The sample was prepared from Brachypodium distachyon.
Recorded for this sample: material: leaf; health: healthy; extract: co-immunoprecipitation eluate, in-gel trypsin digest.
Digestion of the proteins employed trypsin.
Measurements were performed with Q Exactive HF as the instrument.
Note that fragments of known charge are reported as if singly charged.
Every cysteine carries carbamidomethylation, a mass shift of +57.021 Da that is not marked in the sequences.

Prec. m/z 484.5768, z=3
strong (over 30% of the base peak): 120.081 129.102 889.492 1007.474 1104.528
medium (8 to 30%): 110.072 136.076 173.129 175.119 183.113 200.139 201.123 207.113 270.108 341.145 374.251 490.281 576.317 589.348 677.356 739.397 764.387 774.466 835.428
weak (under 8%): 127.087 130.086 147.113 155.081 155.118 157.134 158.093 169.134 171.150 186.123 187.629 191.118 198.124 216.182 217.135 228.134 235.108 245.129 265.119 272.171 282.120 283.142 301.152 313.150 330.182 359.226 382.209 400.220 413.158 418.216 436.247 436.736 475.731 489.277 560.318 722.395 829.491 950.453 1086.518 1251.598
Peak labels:
120.081 imm(F)
127.087 PG-CO internal
155.081 PG internal
158.093 y1-NH3
173.129 a2
175.119 y1
183.113 b2-H2O
187.629 y3++
200.139 AK internal
201.123 b2
207.113 SF-CO internal
217.135 FP-CO internal
235.108 SF internal
245.129 FP internal
270.108 PGD internal
330.182 b3-H2O
341.145 PGDA internal
374.251 y3
418.216 y8++
475.731 y9++
489.277 y4
677.356 y6
764.387 y7
835.428 y8
950.453 y9
1007.474 y10
1086.518 y11-H2O
1104.528 y11
1251.598 y12
Leading candidate: ISFPGDASTSDAKR
Est. probability: 99%
Modified residues: none
Calculated mass: 1450.7052 Da
Precursor mass error: +2.3 ppm
Share of listed intensity explained: 59%
Backbone bonds with an ion: 10 of 13
Protein: DWNN domain-containing protein (LOC100823388, A0A0Q3M8R3)
Residues: 757-770
Taxon: Brachypodium distachyon
Precursor neutral mass: 1450.709 Da
Residues the ladder does not order: I1-S2, T9-S10, A12-K13